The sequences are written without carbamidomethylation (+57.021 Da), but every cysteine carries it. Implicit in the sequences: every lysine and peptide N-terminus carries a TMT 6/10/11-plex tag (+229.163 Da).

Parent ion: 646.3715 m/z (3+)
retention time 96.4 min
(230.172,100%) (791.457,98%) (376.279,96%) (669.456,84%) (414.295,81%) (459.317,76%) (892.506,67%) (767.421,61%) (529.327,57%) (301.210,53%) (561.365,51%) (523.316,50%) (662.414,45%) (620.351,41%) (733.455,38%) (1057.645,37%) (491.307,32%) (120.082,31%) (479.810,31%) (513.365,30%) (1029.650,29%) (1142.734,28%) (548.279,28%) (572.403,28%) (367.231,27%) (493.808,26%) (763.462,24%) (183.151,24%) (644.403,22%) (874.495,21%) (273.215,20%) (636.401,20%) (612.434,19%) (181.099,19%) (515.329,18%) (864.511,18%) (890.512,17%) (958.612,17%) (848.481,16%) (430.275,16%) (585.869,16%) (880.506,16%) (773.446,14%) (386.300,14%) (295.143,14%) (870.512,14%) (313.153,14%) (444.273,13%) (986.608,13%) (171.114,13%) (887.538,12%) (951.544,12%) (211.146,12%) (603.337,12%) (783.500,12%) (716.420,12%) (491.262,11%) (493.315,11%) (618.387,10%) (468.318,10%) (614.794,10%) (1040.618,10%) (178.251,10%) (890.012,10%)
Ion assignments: 120.082 imm(F) | 183.151 int. PL-CO | 211.146 int. PL | 230.172 intact tag | 273.215 a1 | 295.143 int. PTN-H2O | 301.210 b1 | 313.153 int. PTN | 367.231 y4^2 | 376.279 y1 | 386.300 a2 | 414.295 b2 | 459.317 y2-CH4SO | 523.316 y2 | 561.365 b3 | 572.403 y3-CH4SO | 618.387 y3-H2O | 636.401 y3 | 644.403 b4-H2O | 662.414 b4 | 669.456 y4-CH4SO | 733.455 y4 | 763.462 a5 | 773.446 b5-H2O | 783.500 y5-CH4SO | 791.457 b5 | 864.511 a6 | 874.495 b6-H2O | 892.506 b6
Sequence: AIFTETPTNPLM[+15.9949]K
Confidence in the match: 0.99
Alternatives: none close
Mass error: +9.4 ppm
Source protein: Cystathionine gamma-synthase (Dhaf_1383, B8G2C1)
Protein positions: 136-148
Organism: Desulfitobacterium hafniense
Neutral mass: 1936.093 Da
Order not shown by the fragments: P7-N9

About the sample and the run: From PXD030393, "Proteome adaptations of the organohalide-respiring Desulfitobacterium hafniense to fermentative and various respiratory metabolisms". organism=Desulfitobacterium hafniense DCB-2. Sample conditions: strain: DCB-2; material: cells; extract: OFF-Gel peptide fraction; fraction: 07. Proteolytic enzyme: trypsin. Mass spectrometer Orbitrap Fusion Lumos, fragmentation HCD.